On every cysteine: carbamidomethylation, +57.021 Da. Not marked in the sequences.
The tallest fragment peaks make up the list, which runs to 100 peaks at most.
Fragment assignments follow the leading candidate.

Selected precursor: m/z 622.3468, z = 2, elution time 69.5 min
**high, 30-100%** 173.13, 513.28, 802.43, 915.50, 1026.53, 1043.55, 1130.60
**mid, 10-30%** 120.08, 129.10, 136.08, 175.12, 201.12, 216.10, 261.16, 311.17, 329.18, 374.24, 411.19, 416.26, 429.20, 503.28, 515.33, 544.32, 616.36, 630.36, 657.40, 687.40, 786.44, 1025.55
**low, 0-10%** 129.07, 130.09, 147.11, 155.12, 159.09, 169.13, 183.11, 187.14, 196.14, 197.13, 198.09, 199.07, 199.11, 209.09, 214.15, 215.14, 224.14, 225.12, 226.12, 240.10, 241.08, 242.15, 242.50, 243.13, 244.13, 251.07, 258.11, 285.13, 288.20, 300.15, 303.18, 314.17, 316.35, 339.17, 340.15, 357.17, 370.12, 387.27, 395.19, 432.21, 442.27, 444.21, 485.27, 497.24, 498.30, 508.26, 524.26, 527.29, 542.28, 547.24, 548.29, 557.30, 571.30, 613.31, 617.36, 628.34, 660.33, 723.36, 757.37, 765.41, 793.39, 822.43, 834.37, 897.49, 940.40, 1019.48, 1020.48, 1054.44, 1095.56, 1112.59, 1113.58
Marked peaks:
mz,ion
129.10,y1-H2O+
130.09,y1-NH3+
147.11,y1+
173.13,a2+
183.11,b2-H2O+
198.09,int(SQ-H2O)
201.12,b2+
214.15,int(QL-CO)
215.14,int(LE-CO)
216.10,int(SQ)
225.12,int(LE-H2O)
242.15,int(QL)
243.13,int(LE)
244.13,y2-NH3+
261.16,y2+
300.15,int(LDA)
311.17,b3-H2O+
314.17,int(ALE)
329.18,b3+
357.17,int(QLD)
374.24,y3+
429.20,int(DALE)
442.27,b4+
444.21,int(SQLD)
485.27,y4-H2O+
503.28,y4+
557.30,b5+
616.36,y5+
687.40,y6+
802.43,y7+
1025.55,y9-H2O+
1112.59,y10-H2O+
1113.58,y10-NH3+
1130.60,y10+
Rank 1: ISQLDALELNK, probability 0.99
Modifications: none
Formula: C54H94N14O19
Mass error: -2.3 ppm
Intensity explained: 43%
Cleavages seen: 10 of 10
Protein match: Peroxisome biogenesis factor 2 (PEX2, P28328)
Position in protein: 17-27
Taxon: Homo sapiens
Neutral mass: 1242.679 Da
Residues whose order the peaks leave open: none

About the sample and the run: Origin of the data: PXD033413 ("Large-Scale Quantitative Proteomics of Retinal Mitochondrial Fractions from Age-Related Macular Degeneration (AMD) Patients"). Origin (species): Homo sapiens. The sample: material: retinal pigment epithelium, organelle-enriched fraction; clinical group: early AMD (Minnesota Grading System stage 2). Digested with trypsin. The instrument was Orbitrap Fusion Lumos.